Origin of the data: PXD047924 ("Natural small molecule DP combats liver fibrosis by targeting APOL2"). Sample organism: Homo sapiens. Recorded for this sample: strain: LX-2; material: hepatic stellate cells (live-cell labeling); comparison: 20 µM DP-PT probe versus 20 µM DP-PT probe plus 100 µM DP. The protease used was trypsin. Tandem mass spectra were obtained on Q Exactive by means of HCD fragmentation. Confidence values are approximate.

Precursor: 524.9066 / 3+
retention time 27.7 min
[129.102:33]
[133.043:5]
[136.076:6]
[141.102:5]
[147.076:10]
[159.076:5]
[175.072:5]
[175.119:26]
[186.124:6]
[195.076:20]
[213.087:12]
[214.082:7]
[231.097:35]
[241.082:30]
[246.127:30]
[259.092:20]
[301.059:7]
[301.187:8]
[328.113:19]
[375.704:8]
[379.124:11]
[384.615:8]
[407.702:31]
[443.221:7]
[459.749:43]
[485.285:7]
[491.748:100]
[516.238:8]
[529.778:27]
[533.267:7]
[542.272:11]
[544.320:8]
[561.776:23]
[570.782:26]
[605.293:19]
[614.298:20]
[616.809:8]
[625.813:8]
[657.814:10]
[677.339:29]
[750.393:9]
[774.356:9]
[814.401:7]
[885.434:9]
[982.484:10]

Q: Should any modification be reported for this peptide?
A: Yes, this peptide carries oxidation on M11.

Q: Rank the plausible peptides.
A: EESSGTPAHQM(ox)NLR, 0.99

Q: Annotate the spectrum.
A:
* 175.119 = y1
* 677.339 = y5
* 814.401 = y6
* 407.702 = y6++
* 885.434 = y7
* 443.221 = y7++
* 982.484 = y8
* 491.748 = y8++
* 542.272 = y9++
* 570.782 = y10++
* 614.298 = y11++
* 657.814 = y12++
* 259.092 = b2
* 485.285 = y4-CH4SO
* 375.704 = y6-CH4SO++
* 459.749 = y8-CH4SO++
* 533.267 = y9-H2O++
* 561.776 = y10-H2O++
* 605.293 = y11-H2O++
* 625.813 = y12-CH4SO++
* 241.082 = b2-H2O
* 328.113 = b3-H2O
* 231.097 = a2
* 147.076 = SS-CO internal
* 159.076 = GT internal
* 175.072 = SS internal

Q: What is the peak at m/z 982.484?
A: The peak at m/z 982.484 belongs to y8, i.e. the last 8 residues (PAHQMNLR), charge 1+.

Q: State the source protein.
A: Fermitin family homolog 2 (FERMT2, Q96AC1), residues 411 to 424.

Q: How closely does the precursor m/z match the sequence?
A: theoretical_mz=524.9072; error=-1.2 ppm.

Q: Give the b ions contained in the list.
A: b2.